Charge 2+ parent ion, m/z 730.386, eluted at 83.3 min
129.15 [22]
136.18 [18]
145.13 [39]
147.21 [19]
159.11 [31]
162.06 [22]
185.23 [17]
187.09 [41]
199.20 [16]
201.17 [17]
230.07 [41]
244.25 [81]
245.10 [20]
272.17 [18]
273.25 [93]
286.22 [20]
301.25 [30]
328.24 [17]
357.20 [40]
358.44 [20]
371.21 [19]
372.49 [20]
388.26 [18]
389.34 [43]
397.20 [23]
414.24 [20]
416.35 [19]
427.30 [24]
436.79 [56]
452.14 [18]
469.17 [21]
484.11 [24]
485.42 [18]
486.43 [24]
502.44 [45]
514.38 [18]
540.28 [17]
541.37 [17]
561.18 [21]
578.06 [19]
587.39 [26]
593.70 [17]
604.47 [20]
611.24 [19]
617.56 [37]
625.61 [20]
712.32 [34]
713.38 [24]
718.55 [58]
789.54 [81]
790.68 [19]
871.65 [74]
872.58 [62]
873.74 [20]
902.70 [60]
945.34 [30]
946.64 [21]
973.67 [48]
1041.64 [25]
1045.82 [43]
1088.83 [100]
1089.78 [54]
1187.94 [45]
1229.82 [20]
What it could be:
1) SGQVDALATDILEK, 99%
Modifications: none
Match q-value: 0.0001
From protein: 6-aminohexanoate-cyclic-dimer hydrolase (DR_0235, Q9RXS1)
Taxon: Deinococcus radiodurans
What each peak is: 129.15 [y1-H2O] | 145.13 [b2] | 147.21 [y1] | 273.25 [b3] | 389.34 [y3] | 452.14 [y8 2+] | 485.42 [y4-NH3] | 502.44 [y4] | 540.28 [b6-H2O] | 617.56 [y5] | 718.55 [y6] | 789.54 [y7] | 790.68 [y7 13C] | 902.70 [y8] | 973.67 [y9] | 1088.83 [y10] | 1089.78 [y10 13C] | 1187.94 [y11]

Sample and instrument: Proteolytic enzyme: trypsin. Fragmentation used: HCD. Fragments were measured at unit resolution, so match them within 0.5 m/z.